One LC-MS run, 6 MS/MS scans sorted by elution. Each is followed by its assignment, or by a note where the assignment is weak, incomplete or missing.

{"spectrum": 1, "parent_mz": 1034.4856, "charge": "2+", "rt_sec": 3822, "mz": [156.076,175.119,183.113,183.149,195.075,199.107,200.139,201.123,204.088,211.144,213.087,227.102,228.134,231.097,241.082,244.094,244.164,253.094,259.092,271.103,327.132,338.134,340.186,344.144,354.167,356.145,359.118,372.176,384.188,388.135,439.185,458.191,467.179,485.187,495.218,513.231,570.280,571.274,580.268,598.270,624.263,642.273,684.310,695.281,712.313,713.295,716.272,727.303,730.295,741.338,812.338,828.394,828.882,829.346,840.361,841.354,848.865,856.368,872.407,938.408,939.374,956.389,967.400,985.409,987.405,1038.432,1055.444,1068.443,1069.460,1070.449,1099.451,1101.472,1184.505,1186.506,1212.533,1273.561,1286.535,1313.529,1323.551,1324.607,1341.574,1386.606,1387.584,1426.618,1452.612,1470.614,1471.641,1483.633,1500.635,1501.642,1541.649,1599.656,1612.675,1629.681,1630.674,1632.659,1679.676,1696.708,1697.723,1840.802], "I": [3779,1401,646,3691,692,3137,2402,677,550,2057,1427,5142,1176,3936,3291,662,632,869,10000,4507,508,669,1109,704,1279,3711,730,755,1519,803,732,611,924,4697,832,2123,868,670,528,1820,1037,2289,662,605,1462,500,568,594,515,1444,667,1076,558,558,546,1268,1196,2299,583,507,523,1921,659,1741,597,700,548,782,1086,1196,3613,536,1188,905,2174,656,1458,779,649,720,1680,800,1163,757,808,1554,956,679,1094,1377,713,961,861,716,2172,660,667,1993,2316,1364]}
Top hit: NLPIENTTDCLSTMASVCR (likely)
Observed mass: 2066.957 Da
Assignments: [(175.119, "y1"), (200.139, "a2"), (228.134, "b2"), (1070.449, "y10"), (1101.472, "b10"), (1286.535, "y12"), (1387.584, "y13"), (1483.633, "y14-H2O"), (1501.642, "y14"), (1612.675, "y15-H2O"), (1630.674, "y15"), (1840.802, "y17")]

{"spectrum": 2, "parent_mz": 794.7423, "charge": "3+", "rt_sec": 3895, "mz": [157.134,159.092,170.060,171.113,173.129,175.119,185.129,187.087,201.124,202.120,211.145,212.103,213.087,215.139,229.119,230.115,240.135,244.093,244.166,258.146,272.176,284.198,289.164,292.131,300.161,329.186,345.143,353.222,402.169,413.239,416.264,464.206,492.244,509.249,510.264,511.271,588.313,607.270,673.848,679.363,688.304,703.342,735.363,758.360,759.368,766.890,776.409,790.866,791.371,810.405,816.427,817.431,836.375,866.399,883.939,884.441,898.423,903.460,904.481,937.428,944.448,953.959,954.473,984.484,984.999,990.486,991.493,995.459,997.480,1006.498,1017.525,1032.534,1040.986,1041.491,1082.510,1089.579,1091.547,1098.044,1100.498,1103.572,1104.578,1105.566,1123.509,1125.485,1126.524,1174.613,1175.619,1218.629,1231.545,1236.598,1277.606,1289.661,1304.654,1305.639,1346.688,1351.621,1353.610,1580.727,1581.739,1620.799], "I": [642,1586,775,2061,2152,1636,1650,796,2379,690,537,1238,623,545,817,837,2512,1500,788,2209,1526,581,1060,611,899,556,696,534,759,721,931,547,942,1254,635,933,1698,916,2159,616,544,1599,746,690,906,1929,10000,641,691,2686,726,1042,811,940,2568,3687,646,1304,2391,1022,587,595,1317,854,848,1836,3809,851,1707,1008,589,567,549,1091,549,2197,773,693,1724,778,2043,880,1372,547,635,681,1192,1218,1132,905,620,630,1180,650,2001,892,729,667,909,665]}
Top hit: GLSLSRFSWGAEGQKPGLGYGGR at M+2 (probable)
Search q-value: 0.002
Observed mass: 2381.205 Da (M+2 peak)
Assignments: [(159.092, "imm W"), (171.113, "b2"), (175.119, "y1"), (240.135, "b3-H2O"), (258.146, "b3"), (289.164, "y3"), (353.222, "b4-H2O"), (509.249, "y5"), (673.848, "y14^2+"), (679.363, "y7"), (766.890, "y15^2+"), (776.409, "y8"), (810.405, "y16^2+"), (883.939, "y17^2+"), (884.441, "y17^2+ isotope"), (1017.525, "b9-NH3"), (1089.579, "y11"), (1103.572, "b22^2+"), (1105.566, "y21^2+"), (1218.629, "y12"), (1289.661, "y13"), (1346.688, "y14")]

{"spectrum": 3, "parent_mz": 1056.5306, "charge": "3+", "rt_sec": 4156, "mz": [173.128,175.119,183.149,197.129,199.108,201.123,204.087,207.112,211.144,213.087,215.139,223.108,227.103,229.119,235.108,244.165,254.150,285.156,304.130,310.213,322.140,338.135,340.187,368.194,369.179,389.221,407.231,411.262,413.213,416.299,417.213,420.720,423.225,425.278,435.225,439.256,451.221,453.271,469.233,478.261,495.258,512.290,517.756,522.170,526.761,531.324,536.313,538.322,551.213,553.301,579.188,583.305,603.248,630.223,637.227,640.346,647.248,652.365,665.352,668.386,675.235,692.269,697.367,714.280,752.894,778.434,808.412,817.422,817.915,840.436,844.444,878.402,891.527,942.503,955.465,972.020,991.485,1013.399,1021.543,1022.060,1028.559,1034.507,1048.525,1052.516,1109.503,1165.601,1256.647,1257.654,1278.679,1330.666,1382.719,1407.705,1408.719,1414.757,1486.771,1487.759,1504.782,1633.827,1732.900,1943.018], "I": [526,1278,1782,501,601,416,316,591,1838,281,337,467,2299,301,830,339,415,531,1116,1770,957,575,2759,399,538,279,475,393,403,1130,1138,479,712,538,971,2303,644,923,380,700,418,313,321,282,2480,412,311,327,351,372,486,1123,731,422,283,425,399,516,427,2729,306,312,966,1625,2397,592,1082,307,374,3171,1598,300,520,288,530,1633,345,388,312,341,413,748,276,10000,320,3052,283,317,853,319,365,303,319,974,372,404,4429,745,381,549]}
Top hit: YASIC[Trioxidation]QQNGIVPIVEPEILPDGDHDLKR (probable)
Precursor mass error: +3.0 ppm
Observed mass: 3166.570 Da
Assignments: [(173.128, "SI-CO internal"), (175.119, "y1"), (183.149, "PI-CO internal"), (197.129, "VP internal"), (199.108, "EP-CO internal"), (201.123, "SI internal"), (207.112, "a2"), (211.144, "PI internal"), (213.087, "PD internal"), (227.103, "EP internal"), (229.119, "VE internal"), (235.108, "b2"), (285.156, "NGI internal"), (304.130, "b3-H2O"), (310.213, "IVP internal"), (322.140, "b3"), (340.187, "PEI internal"), (407.231, "a4"), (413.213, "QNGI internal"), (416.299, "y3"), (417.213, "b4-H2O"), (420.720, "y7^2+"), (435.225, "b4"), (439.256, "PIVE internal"), (453.271, "PEIL internal"), (469.233, "y8-H2O^2+"), (517.756, "y9-H2O^2+"), (526.761, "y9^2+"), (531.324, "y4"), (536.313, "PIVEP internal"), (583.305, "y10^2+"), (637.227, "PDGDHD internal"), (665.352, "PIVEPE internal"), (668.386, "y5"), (714.280, "b6"), (752.894, "y13^2+"), (808.412, "y14-H2O^2+"), (817.422, "y14^2+"), (840.436, "y7"), (955.465, "y8"), (972.020, "y17^2+"), (1013.399, "b9"), (1021.543, "y18^2+"), (1034.507, "y9-H2O"), (1052.516, "y9"), (1165.601, "y10"), (1278.679, "y11"), (1407.705, "y12"), (1408.719, "y12 isotope"), (1486.771, "y13-H2O"), (1487.759, "y13-NH3"), (1504.782, "y13"), (1633.827, "y14"), (1732.900, "y15"), (1943.018, "y17")]

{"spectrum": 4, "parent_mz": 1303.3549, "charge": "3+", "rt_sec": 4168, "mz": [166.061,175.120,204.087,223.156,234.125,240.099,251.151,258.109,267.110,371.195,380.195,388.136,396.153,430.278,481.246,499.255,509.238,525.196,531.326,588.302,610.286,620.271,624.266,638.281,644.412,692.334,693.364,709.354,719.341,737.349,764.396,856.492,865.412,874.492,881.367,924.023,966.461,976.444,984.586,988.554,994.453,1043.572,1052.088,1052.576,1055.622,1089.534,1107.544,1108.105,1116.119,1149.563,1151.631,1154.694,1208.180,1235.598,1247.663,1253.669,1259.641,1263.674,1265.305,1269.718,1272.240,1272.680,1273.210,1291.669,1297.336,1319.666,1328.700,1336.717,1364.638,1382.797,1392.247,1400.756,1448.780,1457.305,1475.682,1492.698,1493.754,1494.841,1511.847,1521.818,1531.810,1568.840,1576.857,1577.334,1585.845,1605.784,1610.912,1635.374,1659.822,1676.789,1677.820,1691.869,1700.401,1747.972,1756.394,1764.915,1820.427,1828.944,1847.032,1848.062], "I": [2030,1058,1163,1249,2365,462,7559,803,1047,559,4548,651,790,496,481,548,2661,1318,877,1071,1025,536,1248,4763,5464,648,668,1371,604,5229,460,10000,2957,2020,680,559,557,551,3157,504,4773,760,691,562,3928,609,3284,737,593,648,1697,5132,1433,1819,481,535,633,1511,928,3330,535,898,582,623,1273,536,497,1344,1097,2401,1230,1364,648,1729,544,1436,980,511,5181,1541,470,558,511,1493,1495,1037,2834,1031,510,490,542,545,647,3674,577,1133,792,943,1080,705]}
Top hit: IHEEEVQELQEQLAQQQVHVELDVAKPDLTAALR at M+1 (confident)
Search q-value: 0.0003
Observed mass: 3907.043 Da (M+1 peak)
Assignments: [(175.120, "y1"), (223.156, "a2"), (240.099, "QE-H2O internal"), (251.151, "b2"), (258.109, "QE internal"), (267.110, "HE internal"), (371.195, "QEL internal"), (380.195, "b3"), (388.136, "EEE internal"), (396.153, "HEE internal"), (430.278, "y4"), (481.246, "a4"), (499.255, "QELQ internal"), (509.238, "b4"), (525.196, "HEEE internal"), (531.326, "y5"), (610.286, "a5"), (620.271, "b5-H2O"), (638.281, "b5"), (644.412, "y6"), (709.354, "a6"), (719.341, "b6-H2O"), (737.349, "b6"), (856.492, "y8"), (865.412, "b7"), (874.492, "y16^2+"), (924.023, "y17^2+"), (966.461, "a8"), (976.444, "b8-H2O"), (984.586, "y9"), (994.453, "b8"), (1043.572, "y19-NH3^2+"), (1052.088, "y19^2+"), (1055.622, "y10"), (1089.534, "b9-H2O"), (1107.544, "b9"), (1116.119, "y20^2+"), (1151.631, "y21^2+"), (1154.694, "y11"), (1208.180, "y22^2+"), (1235.598, "b10"), (1269.718, "y12"), (1297.336, "parent-NH3^3+"), (1319.666, "b22^2+"), (1336.717, "y24^2+"), (1364.638, "b11"), (1382.797, "y13"), (1392.247, "y25-NH3^2+"), (1400.756, "y25^2+"), (1448.780, "y26-NH3^2+"), (1457.305, "y26^2+"), (1475.682, "b12-NH3"), (1492.698, "b12"), (1494.841, "y14-NH3"), (1511.847, "y14"), (1521.818, "y27^2+"), (1576.857, "y28-H2O^2+"), (1577.334, "y28-NH3^2+"), (1585.845, "y28^2+"), (1605.784, "b13"), (1610.912, "y15"), (1635.374, "y29^2+"), (1747.972, "y16"), (1820.427, "y32-NH3^2+"), (1828.944, "y32^2+"), (1847.032, "y17")]

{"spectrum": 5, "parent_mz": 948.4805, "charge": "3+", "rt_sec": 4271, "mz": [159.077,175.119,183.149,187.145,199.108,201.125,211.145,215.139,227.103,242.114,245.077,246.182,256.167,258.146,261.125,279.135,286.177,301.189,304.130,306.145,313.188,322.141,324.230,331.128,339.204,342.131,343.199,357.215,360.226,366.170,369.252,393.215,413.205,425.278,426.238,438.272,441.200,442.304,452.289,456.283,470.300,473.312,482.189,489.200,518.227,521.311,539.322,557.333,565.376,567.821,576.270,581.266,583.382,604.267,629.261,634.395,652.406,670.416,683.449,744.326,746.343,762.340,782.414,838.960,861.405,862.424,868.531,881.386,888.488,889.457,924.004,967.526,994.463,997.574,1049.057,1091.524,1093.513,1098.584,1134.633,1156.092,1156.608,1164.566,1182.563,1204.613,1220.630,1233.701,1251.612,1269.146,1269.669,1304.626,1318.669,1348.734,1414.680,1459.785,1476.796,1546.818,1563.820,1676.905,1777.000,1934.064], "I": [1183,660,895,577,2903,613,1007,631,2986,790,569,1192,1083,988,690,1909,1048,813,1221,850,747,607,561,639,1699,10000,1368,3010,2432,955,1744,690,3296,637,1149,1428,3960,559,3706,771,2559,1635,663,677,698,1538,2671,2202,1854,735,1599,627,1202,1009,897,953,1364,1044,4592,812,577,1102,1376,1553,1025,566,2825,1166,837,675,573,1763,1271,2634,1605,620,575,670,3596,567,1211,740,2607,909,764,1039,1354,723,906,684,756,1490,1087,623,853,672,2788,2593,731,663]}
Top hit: TGFPEDVYSAVLSQDVHEGQPLLNVK at M+1 (confident)
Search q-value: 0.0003
Observed mass: 2842.420 Da (M+1 peak)
Assignments: [(159.077, "b2"), (246.182, "y2"), (258.146, "SAV internal"), (304.130, "YSA-H2O internal"), (306.145, "b3"), (322.141, "YSA internal"), (324.230, "PLL internal"), (331.128, "SQD internal"), (339.204, "QPL internal"), (342.131, "PED internal"), (343.199, "y3-NH3"), (360.226, "y3"), (438.272, "PLLN internal"), (441.200, "PEDV internal"), (452.289, "QPLL internal"), (456.283, "y4-NH3"), (473.312, "y4"), (489.200, "FPED internal"), (567.821, "y10^2+"), (604.267, "PEDVY internal"), (629.261, "b6-H2O"), (683.449, "y6"), (746.343, "b7"), (782.414, "y14^2+"), (838.960, "y15^2+"), (868.531, "y8"), (888.488, "y16^2+"), (924.004, "y17^2+"), (967.526, "y18^2+"), (997.574, "y9"), (1049.057, "y19^2+"), (1098.584, "y20^2+"), (1134.633, "y10"), (1156.092, "y21^2+"), (1220.630, "y22^2+"), (1233.701, "y11"), (1269.146, "y23^2+"), (1348.734, "y12"), (1476.796, "y13"), (1563.820, "y14"), (1676.905, "y15"), (1934.064, "y18")]

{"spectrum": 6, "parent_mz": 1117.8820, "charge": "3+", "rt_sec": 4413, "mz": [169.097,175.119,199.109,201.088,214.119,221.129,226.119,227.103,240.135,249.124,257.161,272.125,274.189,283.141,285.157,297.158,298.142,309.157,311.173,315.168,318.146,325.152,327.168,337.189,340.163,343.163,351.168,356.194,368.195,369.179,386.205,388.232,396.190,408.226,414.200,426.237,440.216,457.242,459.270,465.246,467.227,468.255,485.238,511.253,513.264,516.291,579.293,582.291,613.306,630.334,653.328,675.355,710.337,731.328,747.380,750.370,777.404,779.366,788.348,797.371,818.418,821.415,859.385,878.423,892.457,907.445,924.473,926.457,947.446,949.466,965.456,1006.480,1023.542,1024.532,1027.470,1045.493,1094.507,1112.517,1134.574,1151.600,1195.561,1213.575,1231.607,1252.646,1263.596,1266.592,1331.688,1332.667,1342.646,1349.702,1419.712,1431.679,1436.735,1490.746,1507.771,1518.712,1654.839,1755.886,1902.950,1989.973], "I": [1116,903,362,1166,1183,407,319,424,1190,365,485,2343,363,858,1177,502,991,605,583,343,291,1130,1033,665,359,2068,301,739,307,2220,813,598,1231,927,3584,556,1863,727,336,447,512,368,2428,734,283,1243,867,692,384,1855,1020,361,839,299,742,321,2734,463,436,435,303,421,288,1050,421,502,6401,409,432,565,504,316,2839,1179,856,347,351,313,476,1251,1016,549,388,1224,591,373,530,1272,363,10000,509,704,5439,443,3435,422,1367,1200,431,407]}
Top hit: AEAAAAPAPAAGPGQMSFTFASPTQVFFNGANVR (confident)
Precursor mass error: +3.0 ppm
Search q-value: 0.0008
Observed mass: 3350.624 Da
Assignments: [(169.097, "AP internal"), (175.119, "y1"), (199.109, "PT internal"), (201.088, "b2"), (214.119, "NV internal"), (221.129, "FT-CO internal"), (226.119, "AGP internal"), (240.135, "AAP internal"), (249.124, "FT internal"), (257.161, "y2-NH3"), (272.125, "b3"), (274.189, "y2"), (283.141, "PGQ internal"), (285.157, "ANV internal"), (297.158, "PAAG internal"), (309.157, "PTQ-H2O internal"), (311.173, "AAAP internal"), (315.168, "a4"), (325.152, "b4-H2O"), (327.168, "PTQ internal"), (337.189, "APAP internal"), (340.163, "GPGQ internal"), (343.163, "b4"), (386.205, "a5"), (388.232, "y3"), (396.190, "b5-H2O"), (408.226, "PAPAA internal"), (414.200, "b5"), (426.237, "PTQV internal"), (457.242, "a6"), (459.270, "y4"), (465.246, "PAPAAG internal"), (467.227, "b6-H2O"), (485.238, "b6"), (516.291, "y5"), (582.291, "b7"), (613.306, "y6-NH3"), (630.334, "y6"), (653.328, "b8"), (675.355, "y12^2+"), (777.404, "y7"), (821.415, "b10"), (892.457, "b11"), (907.445, "y8-NH3"), (924.473, "y8"), (1023.542, "y9"), (1134.574, "y10-NH3"), (1151.600, "y10"), (1231.607, "b15"), (1252.646, "y11"), (1331.688, "y12-H2O"), (1332.667, "y12-NH3"), (1349.702, "y12"), (1419.712, "y13-NH3"), (1431.679, "b17-H2O"), (1436.735, "y13"), (1490.746, "y14-NH3"), (1507.771, "y14"), (1654.839, "y15"), (1755.886, "y16"), (1902.950, "y17"), (1989.973, "y18")]

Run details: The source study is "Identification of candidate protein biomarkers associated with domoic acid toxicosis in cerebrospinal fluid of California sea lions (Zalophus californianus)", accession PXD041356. The sample derives from Zalophus californianus. Proteomics of cerebrospinal fluid from stranded California sea lions to find candidate biomarkers of domoic acid toxicosis. Animals were grouped as acute toxicosis (n=8), chronic toxicosis (n=19) or no toxicosis (n=13), with 40 post-mortem CSF samples analysed label-free. Post-mortem CSF (100 µg protein) lysed in SDS/TEAB, reduced with DTT, alkylated with chloroacetamide, S-Trap trypsin digestion, C18 cleanup; nano-LC C18 65 min gradient on Orbitrap Fusion Lumos, positive mode, DDA with HCD. Protease: trypsin. Recorded on Orbitrap Fusion Lumos.